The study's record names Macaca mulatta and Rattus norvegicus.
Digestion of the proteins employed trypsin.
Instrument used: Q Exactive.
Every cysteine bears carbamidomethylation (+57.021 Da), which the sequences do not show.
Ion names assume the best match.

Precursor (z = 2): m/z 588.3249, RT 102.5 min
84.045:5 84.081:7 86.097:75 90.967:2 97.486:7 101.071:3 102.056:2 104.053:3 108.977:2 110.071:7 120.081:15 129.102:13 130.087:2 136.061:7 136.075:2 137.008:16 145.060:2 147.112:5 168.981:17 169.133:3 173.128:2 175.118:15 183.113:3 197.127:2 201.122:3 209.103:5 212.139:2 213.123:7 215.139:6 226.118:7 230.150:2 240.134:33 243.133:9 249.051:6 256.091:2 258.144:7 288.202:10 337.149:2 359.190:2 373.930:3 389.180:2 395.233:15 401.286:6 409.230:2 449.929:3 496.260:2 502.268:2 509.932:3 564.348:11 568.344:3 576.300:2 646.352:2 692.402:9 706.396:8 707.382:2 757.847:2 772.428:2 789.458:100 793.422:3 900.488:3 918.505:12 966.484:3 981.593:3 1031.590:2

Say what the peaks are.
Imm-E-H2O	84.045
Imm-L/I	86.097
Imm-Q	101.071
Imm-E	102.056
Imm-Y	136.075
b2	145.060
internal SL-CO	173.128
y1	175.118
internal SL-H2O	183.113
internal SL	201.122
internal LE-CO	215.139
internal PQ	226.118
a3	230.150
b3-H2O	240.134
internal LE	243.133
b3	258.144
y2	288.202
internal PQY	389.180
y6 2+	395.233
y3	401.286
internal PQYL	502.268
y4	564.348
y5	692.402
y6-NH3	772.428
y6	789.458
y7-H2O	900.488
y7	918.505
y8	1031.590

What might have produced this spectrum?
1) GSLEPQYLLR	99%

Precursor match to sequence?
The m/z calculates to 588.3246, so the error is +0.5 ppm.

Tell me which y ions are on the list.
y1, y2, y3, y4, y5, y6, y7 and y8.

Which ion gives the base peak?
m/z 789.458 is identified as y6, representing the last 6 residues (PQYLLR), charge 1+.